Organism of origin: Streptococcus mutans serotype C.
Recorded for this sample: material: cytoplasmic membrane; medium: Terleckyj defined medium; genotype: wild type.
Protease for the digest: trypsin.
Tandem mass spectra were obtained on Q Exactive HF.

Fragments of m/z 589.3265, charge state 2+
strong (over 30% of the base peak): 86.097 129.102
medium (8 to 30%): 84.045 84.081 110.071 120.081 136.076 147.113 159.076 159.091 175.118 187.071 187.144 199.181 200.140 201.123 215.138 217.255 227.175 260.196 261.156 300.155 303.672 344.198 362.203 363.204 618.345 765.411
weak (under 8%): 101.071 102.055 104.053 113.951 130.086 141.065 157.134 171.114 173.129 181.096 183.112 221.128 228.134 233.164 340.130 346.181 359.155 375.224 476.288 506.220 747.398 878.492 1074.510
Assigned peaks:
* 147.113 = y(1) +K
* 260.196 = y(2) +I
* 375.224 = y(3) +D
* 618.345 = y(6) +TAA
* 765.411 = y(7) +F
* 878.492 = y(8) +I
* 187.071 = b(2) +GE
* 300.155 = b(3) +L
* 129.102 = y(1)-H2O
* 130.086 = y(1)-NH3
* 747.398 = y(7)-H2O
* 159.076 = a(2)
* 199.181 = LI-CO internal
* 227.175 = LI internal
* 344.198 = IFT-H2O internal
* 359.155 = TAAD internal
* 362.203 = IFT internal
* 84.045 = immonium E-H2O
* 84.081 = immonium K-NH3
* 86.097 = immonium L/I
* 102.055 = immonium E
* 120.081 = immonium F
What it could be:
  GELIFTAADIK [very high, 99%]
PTMs: none
Chemical formula: C54H88N12O17
Calculated monoisotopic mass: 1176.6390 Da
Precursor mass error: -0.5 ppm
Bond coverage: 7 of 10
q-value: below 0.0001
Observed mass: 1176.638 Da
Order not shown by the fragments: G1-E2, T6-A8